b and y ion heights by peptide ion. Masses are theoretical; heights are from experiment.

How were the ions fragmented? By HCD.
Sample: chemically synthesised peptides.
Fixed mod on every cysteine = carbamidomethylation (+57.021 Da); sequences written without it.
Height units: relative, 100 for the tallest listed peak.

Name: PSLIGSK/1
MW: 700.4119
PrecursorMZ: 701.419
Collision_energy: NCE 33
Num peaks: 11
147.113 16 y1
185.092 27 b2
234.145 15 y2
291.166 57 y3
298.176 100 b3
404.250 55 y4
411.260 19 b4
468.282 6 b5
517.334 23 y5
555.314 9 b6
604.366 21 y6

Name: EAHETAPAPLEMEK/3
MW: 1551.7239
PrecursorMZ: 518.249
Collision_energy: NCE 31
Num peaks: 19
147.113 10 y1
276.155 4 y2
320.140 4 b6++
338.146 8 b3
368.667 20 b7++
373.691 71 y6++
404.185 2 b8++
407.196 12 y3
457.736 9 y8++
467.188 9 b4
536.238 19 y4
568.236 12 b5
639.273 73 b6
649.323 25 y5
736.326 3 b7
746.375 100 y6
807.363 19 b8
817.412 11 y7
914.465 8 y8

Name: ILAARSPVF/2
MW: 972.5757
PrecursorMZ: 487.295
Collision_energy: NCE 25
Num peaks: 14
166.086 16 y1
227.175 29 b2
298.213 3 b3
355.221 4 b7++
404.756 4 b8++
430.753 3 y8++
449.239 1 y4
525.351 2 b5
605.341 2 y5
612.383 2 b6
676.378 10 y6
747.415 100 y7
808.504 19 b8
860.499 18 y8

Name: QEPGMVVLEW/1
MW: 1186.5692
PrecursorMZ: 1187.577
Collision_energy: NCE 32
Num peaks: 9
205.097 16 y1
258.108 40 b2
334.140 16 y2
412.183 20 b4
543.223 64 b5
642.292 100 b6
741.360 60 b7
854.444 29 b8
930.475 60 y8

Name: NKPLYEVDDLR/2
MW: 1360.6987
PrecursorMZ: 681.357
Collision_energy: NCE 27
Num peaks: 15
175.119 1 y1
243.145 20 b2
288.203 26 y2
403.230 4 y3
453.282 2 b4
518.257 2 y4
560.288 25 y9++
616.345 1 b5
617.325 4 y5
624.335 5 y10++
746.368 7 y6
909.431 12 y7
1022.515 5 y8
1074.510 7 b9
1119.568 100 y9

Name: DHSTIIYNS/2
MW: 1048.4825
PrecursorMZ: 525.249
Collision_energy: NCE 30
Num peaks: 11
106.050 9 y1
220.093 33 y2
253.093 42 b2
340.125 11 b3
383.156 7 y3
441.173 25 b4
496.240 3 y4
554.257 74 b5
667.341 100 b6
830.404 30 b7
944.447 3 b8

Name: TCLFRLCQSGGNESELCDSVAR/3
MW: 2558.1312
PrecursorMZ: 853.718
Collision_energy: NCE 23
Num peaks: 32
175.119 15 y1
246.156 22 y2
262.086 30 b2
375.170 22 b3
432.257 21 y4
547.283 21 y5
583.776 9 b9++
678.339 16 b5
697.304 15 y13++
697.819 32 b12++
707.314 80 y6
740.820 13 y14++
762.340 68 b13++
791.423 22 b6
804.850 9 y15++
805.856 23 b14++
820.398 83 y7
870.377 22 b15++
884.865 8 y16++
926.919 22 b16++
949.441 45 y8
951.454 31 b7
1006.935 9 b17++
1019.457 17 y18++
1036.473 100 y9
1079.512 31 b8
1092.992 23 y19++
1149.534 54 y20++
1165.515 25 y10
1166.545 25 b9
1280.587 18 b11
1336.580 13 y12

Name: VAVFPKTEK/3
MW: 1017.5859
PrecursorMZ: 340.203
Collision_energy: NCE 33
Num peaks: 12
147.113 26 y1
171.113 37 b2
270.181 1 b3
276.155 8 y2
301.679 24 y5++
375.213 19 y6++
377.203 48 y3
460.266 1 y8++
505.298 24 y4
602.351 100 y5
749.419 32 y6
848.488 1 y7

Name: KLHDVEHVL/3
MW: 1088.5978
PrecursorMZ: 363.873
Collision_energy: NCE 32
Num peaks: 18
132.102 100 y1
190.126 12 b3++
231.170 43 y2
242.186 14 b2
247.640 13 b4++
361.695 11 b6++
368.229 36 y3
379.245 21 b3
424.717 35 y7++
430.225 44 b7++
494.272 30 b4
497.272 22 y4
593.341 21 b5
596.340 12 y5
711.367 18 y6
722.383 57 b6
848.426 7 y7
859.442 12 b7

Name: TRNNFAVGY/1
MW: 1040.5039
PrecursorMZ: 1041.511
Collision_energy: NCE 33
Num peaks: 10
239.103 24 y2
258.156 91 b2
372.199 80 b3
486.242 85 b4
556.277 24 y5
633.310 67 b5
704.347 100 b6
803.416 91 b7
860.437 100 b8
940.464 76 y8

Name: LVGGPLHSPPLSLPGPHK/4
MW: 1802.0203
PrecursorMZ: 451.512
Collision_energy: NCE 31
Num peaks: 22
147.113 3 y1
213.160 15 b2
268.153 24 y5++
284.172 5 y2
324.695 1 y6++
377.217 3 y11+++
381.224 13 y3
429.745 4 b9++
438.246 15 y4
473.279 1 y9++
478.272 2 b10++
521.806 4 y10++
535.299 100 y5
633.851 1 y12++
648.383 6 y6
735.415 16 y7
761.430 2 b8
795.941 2 y16++
848.499 2 y8
858.483 2 b9
945.552 4 y9
1042.604 4 y10